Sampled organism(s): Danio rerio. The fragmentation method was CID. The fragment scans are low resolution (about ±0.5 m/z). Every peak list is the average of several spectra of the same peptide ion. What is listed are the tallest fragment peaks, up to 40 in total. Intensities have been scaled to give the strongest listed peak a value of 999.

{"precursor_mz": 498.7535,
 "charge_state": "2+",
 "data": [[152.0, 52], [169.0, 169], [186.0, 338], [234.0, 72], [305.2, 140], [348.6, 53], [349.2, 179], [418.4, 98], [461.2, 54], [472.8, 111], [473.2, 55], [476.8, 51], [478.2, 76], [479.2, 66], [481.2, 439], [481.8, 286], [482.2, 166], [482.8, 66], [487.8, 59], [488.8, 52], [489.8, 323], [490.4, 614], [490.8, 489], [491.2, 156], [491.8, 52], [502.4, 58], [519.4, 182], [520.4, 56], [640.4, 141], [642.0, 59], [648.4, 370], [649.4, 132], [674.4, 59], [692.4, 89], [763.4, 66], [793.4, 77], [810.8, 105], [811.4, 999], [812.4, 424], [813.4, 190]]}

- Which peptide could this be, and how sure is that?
  GQYETLASK
Match confidence: secure

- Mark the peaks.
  {"169.0": "b2-NH3", "186.0": "b2", "305.2": "y3", "349.2": "b3", "418.4": "y4", "461.2": "b4-NH3", "478.2": "b4", "489.8": "parent-H2O^2", "502.4": "y5-NH3", "519.4": "y5", "520.4": "y5 iso1", "648.4": "y6", "649.4": "y6 iso1", "674.4": "b6-H2O", "692.4": "b6", "763.4": "b7", "793.4": "y7-H2O", "811.4": "y7", "812.4": "y7 iso1"}